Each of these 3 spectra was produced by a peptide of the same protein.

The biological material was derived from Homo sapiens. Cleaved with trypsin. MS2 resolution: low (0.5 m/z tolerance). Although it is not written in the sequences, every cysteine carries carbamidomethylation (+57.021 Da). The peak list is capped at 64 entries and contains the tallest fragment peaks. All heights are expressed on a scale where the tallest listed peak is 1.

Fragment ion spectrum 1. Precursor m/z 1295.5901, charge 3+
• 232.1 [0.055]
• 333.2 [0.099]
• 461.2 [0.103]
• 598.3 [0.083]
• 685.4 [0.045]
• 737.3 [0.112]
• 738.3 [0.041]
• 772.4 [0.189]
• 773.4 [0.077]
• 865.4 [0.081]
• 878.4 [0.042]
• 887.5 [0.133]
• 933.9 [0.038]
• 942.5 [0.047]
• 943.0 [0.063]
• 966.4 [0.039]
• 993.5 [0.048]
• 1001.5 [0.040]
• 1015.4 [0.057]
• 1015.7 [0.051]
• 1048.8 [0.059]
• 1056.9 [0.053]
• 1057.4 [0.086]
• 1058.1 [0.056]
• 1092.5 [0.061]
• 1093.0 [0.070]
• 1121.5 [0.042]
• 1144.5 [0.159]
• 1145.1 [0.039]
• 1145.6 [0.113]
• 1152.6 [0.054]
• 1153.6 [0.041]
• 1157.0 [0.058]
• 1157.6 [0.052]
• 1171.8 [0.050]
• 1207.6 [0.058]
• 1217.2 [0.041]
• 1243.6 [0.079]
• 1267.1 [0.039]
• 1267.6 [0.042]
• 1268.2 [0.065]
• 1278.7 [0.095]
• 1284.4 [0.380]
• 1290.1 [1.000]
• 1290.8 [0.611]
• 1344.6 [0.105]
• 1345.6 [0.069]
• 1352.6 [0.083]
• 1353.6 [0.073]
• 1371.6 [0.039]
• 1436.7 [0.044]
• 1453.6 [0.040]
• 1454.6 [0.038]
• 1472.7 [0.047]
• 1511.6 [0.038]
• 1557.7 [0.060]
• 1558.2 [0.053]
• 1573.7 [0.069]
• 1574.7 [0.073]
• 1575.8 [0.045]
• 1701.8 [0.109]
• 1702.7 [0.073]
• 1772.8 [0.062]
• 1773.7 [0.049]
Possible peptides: {"EQDRAHQTGETVTGSGTQTQAGATQTVEQDSSHQTGR": "very strong, 99%"}
Annotated peaks: y2 = 232.1, y3 = 333.2, y4 = 461.2, y5 = 598.3, y6 = 685.4, b6 = 737.3, b6 isotope = 738.3, y7 = 772.4, y7 isotope = 773.4, b7 = 865.4, y8 = 887.5, b8 = 966.4, y19 2+ = 1001.5, y9 = 1015.4, b20 2+ = 1057.4, b21 2+ = 1092.5, y10 = 1144.5, b10 = 1152.6, b10 isotope = 1153.6, y11 = 1243.6, y25 2+ = 1267.6, y12 = 1344.6, y12 isotope = 1345.6, b12 = 1352.6, b12 isotope = 1353.6, b13-NH3 = 1436.7, b13 = 1453.6, y13 = 1472.7, y14 = 1573.7, y16 = 1701.8, y16 isotope = 1702.7, y17 = 1772.8, y17 isotope = 1773.7

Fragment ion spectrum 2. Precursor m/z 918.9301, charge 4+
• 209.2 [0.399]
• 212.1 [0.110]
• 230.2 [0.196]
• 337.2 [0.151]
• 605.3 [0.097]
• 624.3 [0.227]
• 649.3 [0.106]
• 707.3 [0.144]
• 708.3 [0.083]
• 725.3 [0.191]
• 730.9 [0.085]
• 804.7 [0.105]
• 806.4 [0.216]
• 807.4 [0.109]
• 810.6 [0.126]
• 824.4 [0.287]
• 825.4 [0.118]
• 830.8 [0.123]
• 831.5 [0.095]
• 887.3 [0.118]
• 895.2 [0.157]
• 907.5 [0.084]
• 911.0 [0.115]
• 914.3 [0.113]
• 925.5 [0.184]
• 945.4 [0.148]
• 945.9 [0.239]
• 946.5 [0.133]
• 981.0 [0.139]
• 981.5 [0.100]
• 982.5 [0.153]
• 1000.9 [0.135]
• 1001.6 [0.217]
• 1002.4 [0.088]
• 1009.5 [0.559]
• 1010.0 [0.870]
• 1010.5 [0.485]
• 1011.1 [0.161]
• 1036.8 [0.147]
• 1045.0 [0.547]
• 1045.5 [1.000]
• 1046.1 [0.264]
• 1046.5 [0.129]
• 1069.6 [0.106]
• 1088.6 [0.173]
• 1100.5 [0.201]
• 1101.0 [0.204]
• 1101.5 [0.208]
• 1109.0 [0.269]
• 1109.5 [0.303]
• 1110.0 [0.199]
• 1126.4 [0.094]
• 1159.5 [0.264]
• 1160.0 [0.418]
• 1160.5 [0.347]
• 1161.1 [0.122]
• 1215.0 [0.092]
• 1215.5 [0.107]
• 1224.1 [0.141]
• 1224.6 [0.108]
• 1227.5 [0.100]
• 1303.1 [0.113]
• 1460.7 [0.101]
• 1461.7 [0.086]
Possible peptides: {"AHQTGETVTGSGTQTQAGATQTVEQDSSHQTGRTSK": "very strong, 99%"}
Annotated peaks: b2 = 209.2, b3 = 337.2, b6 = 624.3, y6 = 649.3, b7-H2O = 707.3, b7 = 725.3, y13 2+ = 730.9, b8-H2O = 806.4, b8 = 824.4, b8 isotope = 825.4, y16 2+ = 895.2, b9-H2O = 907.5, b9 = 925.5, y18 2+ = 981.0, b10 = 982.5, y9 = 1001.6, y19 2+ = 1010.0, y20 2+ = 1045.0, b11 = 1069.6, y10 = 1088.6, y21 2+ = 1109.5, b12 = 1126.4, y22 2+ = 1160.0, b13 = 1227.5, y25 2+ = 1303.1, y13 = 1460.7, y13 isotope = 1461.7

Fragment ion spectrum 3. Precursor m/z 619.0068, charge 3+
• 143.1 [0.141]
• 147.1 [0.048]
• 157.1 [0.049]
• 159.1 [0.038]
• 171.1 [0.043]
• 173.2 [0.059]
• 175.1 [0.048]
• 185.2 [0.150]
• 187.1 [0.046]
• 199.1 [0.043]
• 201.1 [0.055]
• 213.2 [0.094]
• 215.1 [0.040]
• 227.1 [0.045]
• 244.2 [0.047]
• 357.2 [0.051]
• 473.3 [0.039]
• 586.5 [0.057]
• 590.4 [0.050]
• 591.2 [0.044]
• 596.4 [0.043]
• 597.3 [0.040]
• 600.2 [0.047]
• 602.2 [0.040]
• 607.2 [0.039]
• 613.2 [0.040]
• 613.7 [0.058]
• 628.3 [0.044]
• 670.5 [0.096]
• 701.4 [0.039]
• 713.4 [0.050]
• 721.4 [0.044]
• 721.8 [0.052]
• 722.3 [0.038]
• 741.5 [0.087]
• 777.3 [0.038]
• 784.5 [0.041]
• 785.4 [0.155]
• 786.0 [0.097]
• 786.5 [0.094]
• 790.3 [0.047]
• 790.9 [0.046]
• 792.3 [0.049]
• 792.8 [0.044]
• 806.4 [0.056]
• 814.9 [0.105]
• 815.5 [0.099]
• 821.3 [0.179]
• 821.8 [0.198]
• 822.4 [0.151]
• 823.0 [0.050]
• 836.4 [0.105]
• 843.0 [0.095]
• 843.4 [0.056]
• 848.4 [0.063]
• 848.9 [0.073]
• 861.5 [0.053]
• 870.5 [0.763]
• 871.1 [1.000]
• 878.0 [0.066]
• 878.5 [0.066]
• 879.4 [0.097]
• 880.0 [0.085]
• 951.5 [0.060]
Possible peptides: {"GITARELYSYLRSTKP": "very strong, 99%"}
Annotated peaks: a2 = 143.1, b2 = 171.1, b6 = 628.3, y6 = 701.4, b7 = 741.5, b14 2+ = 806.4, y14 2+ = 843.0, b15 2+ = 870.5, y8 = 951.5

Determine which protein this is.
Cornulin (CRNN, Q9UBG3).

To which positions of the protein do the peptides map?
EQDRAHQTGETVTGSGTQTQAGATQTVEQDSSHQTGR (216-252), AHQTGETVTGSGTQTQAGATQTVEQDSSHQTGRTSK (220-255), GITARELYSYLRSTKP (480-495).

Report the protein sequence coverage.
Covered residues: 56/495 (11%).